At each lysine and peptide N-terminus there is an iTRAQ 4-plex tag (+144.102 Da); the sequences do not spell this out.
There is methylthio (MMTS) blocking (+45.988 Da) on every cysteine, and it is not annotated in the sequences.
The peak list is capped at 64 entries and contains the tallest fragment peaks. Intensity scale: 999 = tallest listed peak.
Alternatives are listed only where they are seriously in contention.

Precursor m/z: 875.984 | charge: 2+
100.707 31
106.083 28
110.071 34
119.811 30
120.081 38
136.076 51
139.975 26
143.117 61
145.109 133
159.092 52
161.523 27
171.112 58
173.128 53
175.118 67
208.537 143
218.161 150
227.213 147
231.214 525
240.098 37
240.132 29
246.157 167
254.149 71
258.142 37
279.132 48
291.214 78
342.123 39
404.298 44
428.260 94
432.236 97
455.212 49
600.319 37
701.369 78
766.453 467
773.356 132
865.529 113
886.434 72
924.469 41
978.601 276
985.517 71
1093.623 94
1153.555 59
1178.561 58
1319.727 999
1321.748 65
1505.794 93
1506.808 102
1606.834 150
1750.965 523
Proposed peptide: TWPEDLVPLQPVGR (near certain)
Formula: C78[13C]3H127N20[15N]O22; Calculated mass: 1749.9536 Da; Cleavages seen: 8 of 13; Precursor neutral mass: 1749.953 Da; Order not shown by the fragments: P3-E4, P8-Q10, P11-G13
Fragment matches:
m/z 145.109: whole tag
m/z 159.092: imm. W
m/z 175.118: y1+
m/z 218.161: a1+
m/z 246.157: b1+
m/z 254.149: int. PVG
m/z 428.260: y4+
m/z 432.236: b2+
m/z 455.212: int. PEDL
m/z 766.453: y7+
m/z 773.356: b5+
m/z 865.529: y8+
m/z 886.434: b6+
m/z 978.601: y9+
m/z 985.517: b7+
m/z 1093.623: y10+
m/z 1319.727: y12+
m/z 1505.794: y13+
m/z 1506.808: y13+ isotope
m/z 1750.965: precursor+

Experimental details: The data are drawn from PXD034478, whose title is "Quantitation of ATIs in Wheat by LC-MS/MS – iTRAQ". The study's record names Triticum aestivum and Triticum turgidum subsp. durum. Sample details: material: wholemeal flour (grain); extract: total extractable protein (50% 1-propanol, Tris-HCl, DTT), tryptic peptides; itraq mix: control cultivar (114, 116) and ATI-silenced line (115, 117). Proteins were subjected to digestion with trypsin. The mass spectrometer was Q Exactive HF.